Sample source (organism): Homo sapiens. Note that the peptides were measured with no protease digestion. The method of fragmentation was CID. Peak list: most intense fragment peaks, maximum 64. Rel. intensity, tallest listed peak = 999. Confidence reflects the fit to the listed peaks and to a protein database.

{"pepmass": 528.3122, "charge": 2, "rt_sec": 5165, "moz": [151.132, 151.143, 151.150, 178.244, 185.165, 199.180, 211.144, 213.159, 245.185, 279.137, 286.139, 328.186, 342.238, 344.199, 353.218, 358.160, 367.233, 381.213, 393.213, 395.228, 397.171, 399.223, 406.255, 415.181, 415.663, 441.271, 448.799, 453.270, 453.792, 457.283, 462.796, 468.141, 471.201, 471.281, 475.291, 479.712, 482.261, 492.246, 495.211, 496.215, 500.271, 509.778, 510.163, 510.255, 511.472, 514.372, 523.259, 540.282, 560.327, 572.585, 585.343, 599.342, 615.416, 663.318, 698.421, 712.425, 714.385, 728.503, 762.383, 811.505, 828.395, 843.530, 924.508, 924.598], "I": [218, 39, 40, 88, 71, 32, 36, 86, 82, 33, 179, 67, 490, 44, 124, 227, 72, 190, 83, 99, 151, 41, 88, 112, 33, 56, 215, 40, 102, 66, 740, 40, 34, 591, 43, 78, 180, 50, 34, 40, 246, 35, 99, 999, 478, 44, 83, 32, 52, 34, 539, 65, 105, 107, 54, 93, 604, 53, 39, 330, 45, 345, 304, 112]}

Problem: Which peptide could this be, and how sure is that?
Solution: VLMLQEPLL 0.99

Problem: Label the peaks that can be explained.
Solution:
ion	m/z
a2	185.165
b2	213.159
y2	245.185
y3	342.238
b3	344.199
y4-H2O	453.270
b4	457.283
y4	471.281
b5	585.343
y5	599.342
y6	712.425
b6	714.385
Another precursor seems to contribute: VLDITRLLL (2+, m/z 528.34): b3 328.186, b4 441.271, y4 514.372, y5 615.416, b6 698.421, y6 728.503, b7 811.505, y7 843.530